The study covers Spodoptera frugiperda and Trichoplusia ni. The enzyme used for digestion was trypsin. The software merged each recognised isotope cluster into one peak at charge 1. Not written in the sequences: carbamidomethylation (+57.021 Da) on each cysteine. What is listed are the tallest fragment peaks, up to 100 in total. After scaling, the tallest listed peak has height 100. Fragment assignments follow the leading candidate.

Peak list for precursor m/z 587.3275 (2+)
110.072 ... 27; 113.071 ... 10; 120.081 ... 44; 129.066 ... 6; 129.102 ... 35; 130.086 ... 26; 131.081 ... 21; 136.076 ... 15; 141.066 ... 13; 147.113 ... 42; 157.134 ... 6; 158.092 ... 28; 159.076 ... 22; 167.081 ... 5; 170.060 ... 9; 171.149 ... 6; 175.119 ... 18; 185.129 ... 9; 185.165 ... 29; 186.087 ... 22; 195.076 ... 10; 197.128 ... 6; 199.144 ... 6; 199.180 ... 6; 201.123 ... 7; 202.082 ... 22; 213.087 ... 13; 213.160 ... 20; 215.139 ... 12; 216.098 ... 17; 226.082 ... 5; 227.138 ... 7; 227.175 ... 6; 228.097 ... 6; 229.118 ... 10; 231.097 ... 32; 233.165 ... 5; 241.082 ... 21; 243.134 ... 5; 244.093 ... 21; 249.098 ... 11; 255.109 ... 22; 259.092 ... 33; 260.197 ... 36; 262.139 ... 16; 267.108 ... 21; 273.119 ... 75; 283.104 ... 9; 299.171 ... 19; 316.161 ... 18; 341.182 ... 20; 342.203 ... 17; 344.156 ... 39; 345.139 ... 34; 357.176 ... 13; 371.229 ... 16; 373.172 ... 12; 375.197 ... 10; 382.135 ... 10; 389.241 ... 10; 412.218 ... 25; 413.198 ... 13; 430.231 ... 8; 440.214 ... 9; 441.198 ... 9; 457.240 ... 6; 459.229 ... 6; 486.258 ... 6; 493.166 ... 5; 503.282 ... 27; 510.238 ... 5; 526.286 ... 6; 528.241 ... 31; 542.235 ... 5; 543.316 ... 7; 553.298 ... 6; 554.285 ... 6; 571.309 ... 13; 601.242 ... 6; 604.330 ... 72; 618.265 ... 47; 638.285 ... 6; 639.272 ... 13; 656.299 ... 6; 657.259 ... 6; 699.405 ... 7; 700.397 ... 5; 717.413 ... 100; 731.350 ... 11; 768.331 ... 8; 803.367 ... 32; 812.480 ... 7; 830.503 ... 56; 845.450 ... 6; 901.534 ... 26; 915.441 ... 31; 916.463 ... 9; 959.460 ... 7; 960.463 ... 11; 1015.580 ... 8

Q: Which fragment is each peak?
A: y1 +K = 147.113, y2 +L = 260.197, y3 +E = 389.241, y4 +N = 503.282, y5 +T = 604.330, y6 +L = 717.413, y7 +L = 830.503, y8 +A = 901.534, y9 +N = 1015.580, b2 +AS = 159.076, b3 +N = 273.119, b4 +A = 344.156, b5 +L = 457.240, y1-H2O = 129.102, y1-NH3 = 130.086, y3-H2O = 371.229, y4-NH3 = 486.258, y6-H2O = 699.405, y7-H2O = 812.480, b2-H2O = 141.066, b3-H2O = 255.109, b5-NH3 = 440.214, b6-NH3 = 553.298, a2 = 131.081, a4 = 316.161, int NAL = 299.171, int TNE = 345.139, int NEL = 357.176

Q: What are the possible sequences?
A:
  ASNALLTNELK, probability 99%

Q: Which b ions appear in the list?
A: b2, b3, b4 and b5.